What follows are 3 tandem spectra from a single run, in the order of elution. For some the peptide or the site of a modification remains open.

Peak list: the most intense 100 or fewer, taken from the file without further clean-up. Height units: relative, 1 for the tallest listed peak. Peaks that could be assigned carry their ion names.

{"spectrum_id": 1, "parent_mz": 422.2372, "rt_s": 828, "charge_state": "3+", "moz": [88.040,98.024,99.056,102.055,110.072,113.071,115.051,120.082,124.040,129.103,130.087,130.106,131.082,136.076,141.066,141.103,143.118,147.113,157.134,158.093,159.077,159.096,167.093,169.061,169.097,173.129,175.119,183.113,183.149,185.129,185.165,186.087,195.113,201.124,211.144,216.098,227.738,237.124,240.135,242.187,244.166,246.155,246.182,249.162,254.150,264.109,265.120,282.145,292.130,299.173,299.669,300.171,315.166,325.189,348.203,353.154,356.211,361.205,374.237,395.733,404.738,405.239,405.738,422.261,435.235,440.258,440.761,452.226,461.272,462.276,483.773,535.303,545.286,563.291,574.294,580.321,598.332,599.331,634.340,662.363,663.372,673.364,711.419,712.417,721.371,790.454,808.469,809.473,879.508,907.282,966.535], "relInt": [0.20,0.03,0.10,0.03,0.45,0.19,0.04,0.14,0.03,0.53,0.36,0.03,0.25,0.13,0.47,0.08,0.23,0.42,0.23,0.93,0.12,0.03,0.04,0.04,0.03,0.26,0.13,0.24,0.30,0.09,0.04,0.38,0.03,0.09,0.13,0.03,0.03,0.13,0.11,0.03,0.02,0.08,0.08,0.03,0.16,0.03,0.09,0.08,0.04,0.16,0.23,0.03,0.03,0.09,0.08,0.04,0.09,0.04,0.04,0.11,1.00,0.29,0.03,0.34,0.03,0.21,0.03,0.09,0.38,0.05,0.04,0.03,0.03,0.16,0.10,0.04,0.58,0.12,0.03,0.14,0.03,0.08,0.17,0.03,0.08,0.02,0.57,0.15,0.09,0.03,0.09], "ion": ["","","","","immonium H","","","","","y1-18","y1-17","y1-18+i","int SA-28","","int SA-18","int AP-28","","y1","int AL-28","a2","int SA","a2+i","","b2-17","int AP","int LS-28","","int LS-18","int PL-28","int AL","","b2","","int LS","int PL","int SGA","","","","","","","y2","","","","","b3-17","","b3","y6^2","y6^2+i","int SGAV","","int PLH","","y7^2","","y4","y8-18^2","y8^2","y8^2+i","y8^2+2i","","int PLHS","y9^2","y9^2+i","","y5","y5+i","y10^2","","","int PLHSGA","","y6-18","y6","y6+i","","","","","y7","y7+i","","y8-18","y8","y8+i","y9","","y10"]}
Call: NALSAPLHSGAVK (99%)
Order not fixed by the main ion series: N1-A2, G10-A11

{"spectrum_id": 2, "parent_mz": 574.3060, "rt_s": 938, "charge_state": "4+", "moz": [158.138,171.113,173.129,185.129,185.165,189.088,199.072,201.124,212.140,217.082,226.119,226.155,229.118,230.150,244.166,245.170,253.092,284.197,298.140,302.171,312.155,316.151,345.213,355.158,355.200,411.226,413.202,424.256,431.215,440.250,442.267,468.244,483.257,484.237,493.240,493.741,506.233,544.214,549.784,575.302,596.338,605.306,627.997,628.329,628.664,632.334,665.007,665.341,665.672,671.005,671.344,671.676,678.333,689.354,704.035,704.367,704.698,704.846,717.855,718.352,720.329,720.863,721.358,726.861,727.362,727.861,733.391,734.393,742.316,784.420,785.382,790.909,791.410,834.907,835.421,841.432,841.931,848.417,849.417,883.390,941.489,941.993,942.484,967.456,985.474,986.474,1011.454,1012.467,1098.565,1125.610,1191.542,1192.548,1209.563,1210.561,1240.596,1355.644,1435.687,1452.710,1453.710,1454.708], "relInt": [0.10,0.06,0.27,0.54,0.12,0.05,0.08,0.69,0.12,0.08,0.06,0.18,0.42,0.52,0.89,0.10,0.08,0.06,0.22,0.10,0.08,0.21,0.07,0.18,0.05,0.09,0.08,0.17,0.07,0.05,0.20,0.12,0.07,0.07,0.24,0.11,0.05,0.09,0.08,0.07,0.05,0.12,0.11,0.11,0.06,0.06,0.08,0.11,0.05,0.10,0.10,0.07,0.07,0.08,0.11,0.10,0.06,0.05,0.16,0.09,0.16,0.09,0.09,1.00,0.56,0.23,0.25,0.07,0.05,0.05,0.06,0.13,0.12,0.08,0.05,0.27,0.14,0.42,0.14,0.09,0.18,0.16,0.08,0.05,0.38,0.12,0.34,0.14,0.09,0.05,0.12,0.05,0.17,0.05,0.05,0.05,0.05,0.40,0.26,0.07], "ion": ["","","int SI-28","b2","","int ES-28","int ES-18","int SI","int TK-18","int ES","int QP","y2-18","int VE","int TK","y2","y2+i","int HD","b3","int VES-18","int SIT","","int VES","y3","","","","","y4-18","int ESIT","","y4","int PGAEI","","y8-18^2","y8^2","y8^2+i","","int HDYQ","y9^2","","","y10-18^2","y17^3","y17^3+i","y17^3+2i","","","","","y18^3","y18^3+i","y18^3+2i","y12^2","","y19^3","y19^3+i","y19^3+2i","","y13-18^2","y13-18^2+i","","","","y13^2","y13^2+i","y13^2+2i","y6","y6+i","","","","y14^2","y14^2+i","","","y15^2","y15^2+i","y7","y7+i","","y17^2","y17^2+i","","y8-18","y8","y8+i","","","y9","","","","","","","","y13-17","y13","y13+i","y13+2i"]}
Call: AIVESITKPGAEIHDYQPTPK (99%)
Order not fixed by the main ion series: A1-I2, S5-I6, G10-E12, Y16-Q17, P20-K21

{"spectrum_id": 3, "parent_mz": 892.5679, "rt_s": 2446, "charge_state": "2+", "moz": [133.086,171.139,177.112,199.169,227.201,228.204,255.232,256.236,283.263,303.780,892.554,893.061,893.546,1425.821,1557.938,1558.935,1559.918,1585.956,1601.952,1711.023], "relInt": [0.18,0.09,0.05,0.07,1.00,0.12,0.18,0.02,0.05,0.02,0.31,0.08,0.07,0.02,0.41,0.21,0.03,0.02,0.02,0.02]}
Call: unidentified

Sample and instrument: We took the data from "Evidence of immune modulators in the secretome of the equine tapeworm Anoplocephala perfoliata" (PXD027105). Adult equine tapeworms were maintained in vitro and their secretome was fractionated by size exclusion chromatography into extracellular vesicles (EVs) and EV-depleted excretory-secretory products (ESP). Proteomics profiled whole EVs, trypsin-shaved EV surface proteins and EV-depleted ESP to identify putative immune modulators, searched against a new de novo transcriptome. Culture supernatant (DMEM, 39 °C, 5 h) centrifuged, filtered, concentrated, SEC-purified into EVs and EV-depleted ESP; EV surface shaved with trypsin (gel-free); EVs/ESP run on 1D SDS-PAGE, gel slices in-gel digested; nanoLC-MS/MS on Q Exactive HF. Experimental condition: organism: Anoplocephala perfoliata; material: excretory-secretory products (culture supernatant of adult worms); medium: supplemented DMEM; time: 5 h in vitro maintenance. Enzyme used for proteolysis: trypsin. Instrument = Q Exactive HF.